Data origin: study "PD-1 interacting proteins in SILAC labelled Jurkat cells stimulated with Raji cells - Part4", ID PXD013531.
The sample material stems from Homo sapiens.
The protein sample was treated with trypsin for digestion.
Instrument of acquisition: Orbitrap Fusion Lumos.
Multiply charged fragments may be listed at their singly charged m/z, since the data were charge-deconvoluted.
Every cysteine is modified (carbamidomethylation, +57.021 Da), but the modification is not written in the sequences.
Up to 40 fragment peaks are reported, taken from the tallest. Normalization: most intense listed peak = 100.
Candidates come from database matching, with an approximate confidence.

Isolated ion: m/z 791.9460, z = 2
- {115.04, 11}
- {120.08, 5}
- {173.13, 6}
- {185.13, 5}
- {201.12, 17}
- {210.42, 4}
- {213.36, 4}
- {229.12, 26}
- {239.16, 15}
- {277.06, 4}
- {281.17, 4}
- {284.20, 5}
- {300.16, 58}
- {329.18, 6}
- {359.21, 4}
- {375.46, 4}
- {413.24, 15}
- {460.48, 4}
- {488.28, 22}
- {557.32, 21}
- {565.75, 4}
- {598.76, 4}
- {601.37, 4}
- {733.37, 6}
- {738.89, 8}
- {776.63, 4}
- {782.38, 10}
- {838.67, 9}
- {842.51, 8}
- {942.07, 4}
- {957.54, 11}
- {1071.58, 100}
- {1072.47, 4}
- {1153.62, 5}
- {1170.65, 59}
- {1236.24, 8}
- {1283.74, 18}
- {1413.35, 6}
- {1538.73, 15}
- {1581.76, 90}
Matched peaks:
185.13 → y1 +R[+10.0083]
284.20 → y2 +V
488.28 → y4 +GF
601.37 → y5 +L
842.51 → y7 +QL
957.54 → y8 +D
1071.58 → y9 +N
1170.65 → y10 +V
1283.74 → y11 +L
229.12 → b2 +DL
300.16 → b3 +A
413.24 → b4 +L
1153.62 → y10-NH3
201.12 → a2
120.08 → Imm-F
Ranked matches:
1. DLALVNDQLLGFVR[+10.0083] (prob. 99%)
Calculated mass: 1581.8754 Da
Precursor mass error: +1.3 ppm
Matched intensity: 58%
Protein: Sister chromatid cohesion protein PDS5 homolog A (PDS5A, Q29RF7)